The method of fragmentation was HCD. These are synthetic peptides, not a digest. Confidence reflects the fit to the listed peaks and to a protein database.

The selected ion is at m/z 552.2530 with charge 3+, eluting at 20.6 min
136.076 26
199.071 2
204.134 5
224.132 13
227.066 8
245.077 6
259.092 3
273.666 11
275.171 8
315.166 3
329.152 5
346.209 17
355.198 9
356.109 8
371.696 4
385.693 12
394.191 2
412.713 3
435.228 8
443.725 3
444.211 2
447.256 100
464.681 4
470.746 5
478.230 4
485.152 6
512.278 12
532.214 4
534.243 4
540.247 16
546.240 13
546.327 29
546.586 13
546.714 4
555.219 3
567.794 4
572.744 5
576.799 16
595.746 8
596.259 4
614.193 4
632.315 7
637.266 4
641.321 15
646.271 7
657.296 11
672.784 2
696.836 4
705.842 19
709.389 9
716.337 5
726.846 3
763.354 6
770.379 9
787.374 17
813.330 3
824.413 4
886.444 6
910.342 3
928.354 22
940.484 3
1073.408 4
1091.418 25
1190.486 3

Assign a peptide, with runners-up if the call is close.
EDEEEKADYVTAAGK
Confidence: confident, 99%

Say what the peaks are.
447.256 -> y5; 546.327 -> y6; 136.076 -> immonium Y; 1091.418 -> b9-H2O; 928.354 -> b8-H2O; 705.842 -> y13(2+); 346.209 -> y4; 576.799 -> y11(2+); 641.321 -> y12(2+); 224.132 -> y5(2+); 512.278 -> y10(2+); 273.666 -> y6(2+); 709.389 -> y7; 355.198 -> y7(2+); 227.066 -> b2-H2O; 275.171 -> y3; 435.228 -> int(YVTA); 356.109 -> b3-H2O; 595.746 -> b10-H2O(2+); 646.271 -> b11-H2O(2+); 632.315 -> y12-H2O(2+); 763.354 -> y14(2+); 245.077 -> b2; 485.152 -> b4-H2O; 204.134 -> y2; 567.794 -> y11-H2O(2+); 614.193 -> b5-H2O; 464.681 -> b8-H2O(2+); 824.413 -> y8; 696.836 -> y13-H2O(2+); 478.230 -> int(KADY); 1190.486 -> b10-H2O; 259.092 -> int(EE); 315.166 -> int(KAD); 813.330 -> b7-H2O; 555.219 -> b9(2+); 412.713 -> y8(2+); 444.211 -> int(EKAD)

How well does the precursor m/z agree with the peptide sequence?
Calculated m/z 552.2529 implies an error of +0.1 ppm.

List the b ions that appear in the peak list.
b2 and b9.

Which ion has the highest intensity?
m/z 447.256, ion y5, the last 5 residues (TAAGK), charge 1+.